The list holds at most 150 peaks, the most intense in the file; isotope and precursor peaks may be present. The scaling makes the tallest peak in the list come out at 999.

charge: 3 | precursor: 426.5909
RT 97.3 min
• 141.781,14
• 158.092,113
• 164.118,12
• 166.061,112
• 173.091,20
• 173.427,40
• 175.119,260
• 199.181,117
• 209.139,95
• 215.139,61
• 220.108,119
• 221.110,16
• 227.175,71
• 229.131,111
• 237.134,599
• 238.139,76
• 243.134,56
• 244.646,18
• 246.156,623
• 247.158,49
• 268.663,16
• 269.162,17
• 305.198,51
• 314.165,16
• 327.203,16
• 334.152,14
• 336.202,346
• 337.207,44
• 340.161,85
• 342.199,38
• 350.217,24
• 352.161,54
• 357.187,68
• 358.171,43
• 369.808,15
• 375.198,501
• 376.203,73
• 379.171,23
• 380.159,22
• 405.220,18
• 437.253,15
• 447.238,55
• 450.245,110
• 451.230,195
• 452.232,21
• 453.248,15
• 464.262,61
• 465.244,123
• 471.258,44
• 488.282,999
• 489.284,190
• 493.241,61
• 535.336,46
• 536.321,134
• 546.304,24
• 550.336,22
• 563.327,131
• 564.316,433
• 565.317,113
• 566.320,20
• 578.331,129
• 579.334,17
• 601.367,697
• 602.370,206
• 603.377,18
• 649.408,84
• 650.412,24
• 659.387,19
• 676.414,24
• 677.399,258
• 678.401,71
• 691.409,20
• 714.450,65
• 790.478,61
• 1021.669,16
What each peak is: 175.12: y1+, 246.16: y2+, 375.20: y3+, 488.28: y4+, 244.65: y4++, 601.37: y5+, 714.45: y6+, 237.13: b2+, 336.20: b3+, 451.23: b4+, 564.32: b5+, 677.40: b6+, 790.48: b7+, 158.09: y1-NH3+, 229.13: y2-NH3+, 357.19: y3-H2O+, 358.17: y3-NH3+, 471.26: y4-NH3+, 546.30: b5-H2O+, 659.39: b6-H2O+, 209.14: a2+, 536.32: a5+, 199.18: internal LL-CO, 215.14: internal IE-CO, 227.18: internal LL, 243.13: internal IE, 352.16: internal HVN[Deamidated], 465.24: internal HVN[Deamidated]L, 238.14: b2+ iso1, 247.16: y2+ iso1, 337.21: b3+ iso1, 376.20: y3+ iso1, 452.23: b4+ iso1, 489.28: y4+ iso1, 565.32: b5+ iso1, 566.32: b5+ iso2, 602.37: y5+ iso1, 603.38: y5+ iso2, 678.40: b6+ iso1
Sequence: VHVN[Deamidated]LLLIEAR
Confidence: possible
Could also be: VHVN[Deamidated]LLLLEAR - possible
The I/L forms fit the peaks equally well.
Neutral mass: 1276.751 Da

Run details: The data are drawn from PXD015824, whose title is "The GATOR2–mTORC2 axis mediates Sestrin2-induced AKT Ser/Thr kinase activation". Material from Homo sapiens was analysed. Protease used: trypsin. Instrument: Orbitrap Fusion; fragmentation: HCD.